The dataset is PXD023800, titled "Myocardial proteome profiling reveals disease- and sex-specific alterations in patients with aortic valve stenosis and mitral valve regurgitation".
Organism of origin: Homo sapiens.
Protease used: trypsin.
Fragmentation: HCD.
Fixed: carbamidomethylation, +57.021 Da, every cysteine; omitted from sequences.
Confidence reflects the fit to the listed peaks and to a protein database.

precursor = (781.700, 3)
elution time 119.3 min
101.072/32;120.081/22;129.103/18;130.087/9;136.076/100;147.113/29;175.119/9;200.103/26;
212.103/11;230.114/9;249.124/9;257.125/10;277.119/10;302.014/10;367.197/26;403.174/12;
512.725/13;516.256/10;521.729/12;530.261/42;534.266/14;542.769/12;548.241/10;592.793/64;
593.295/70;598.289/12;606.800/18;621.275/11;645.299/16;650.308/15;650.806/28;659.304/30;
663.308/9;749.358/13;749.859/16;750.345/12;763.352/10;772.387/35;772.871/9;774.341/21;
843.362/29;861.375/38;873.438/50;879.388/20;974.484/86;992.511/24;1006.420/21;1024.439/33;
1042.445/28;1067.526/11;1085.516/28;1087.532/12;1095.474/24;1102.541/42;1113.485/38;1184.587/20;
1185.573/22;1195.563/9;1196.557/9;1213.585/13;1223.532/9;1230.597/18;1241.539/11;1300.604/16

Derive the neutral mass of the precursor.
The calculation (m/z − 1.00728) × 3 returns 2342.078 Da.

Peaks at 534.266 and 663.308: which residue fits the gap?
The difference is 129.042, which corresponds to glutamate (E), residue mass 129.043.

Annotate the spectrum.
  147.11 y1
  367.20 y3
  530.26 y4
  659.30 y5
  772.39 y6
  873.44 y7
  974.48 y8
  1102.54 y9
  1230.60 y10
  534.27 b5
  663.31 b6
  879.39 b8
  1042.45 b9
  521.73 b9²⁺
  1113.49 b10
  1241.54 b11
  621.28 b11²⁺
  129.10 y1-H2O
  130.09 y1-NH3
  257.13 y4-NH3²⁺
  1085.52 y9-NH3
  542.77 y9-H2O²⁺
  1213.59 y10-NH3
  606.80 y10-H2O²⁺
  403.17 b4-H2O
  516.26 b5-H2O
  645.30 b6-H2O
  774.34 b7-H2O
  861.38 b8-H2O
  1024.44 b9-H2O
  512.73 b9-H2O²⁺
  1095.47 b10-H2O
  548.24 b10-H2O²⁺
  1223.53 b11-H2O
  200.10 internal AQ
  212.10 internal QT-H2O
  230.11 internal QT
  101.07 immonium Q
  136.08 immonium Y

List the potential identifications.
EPGHLEESYAQQTTLEYGYK - 99%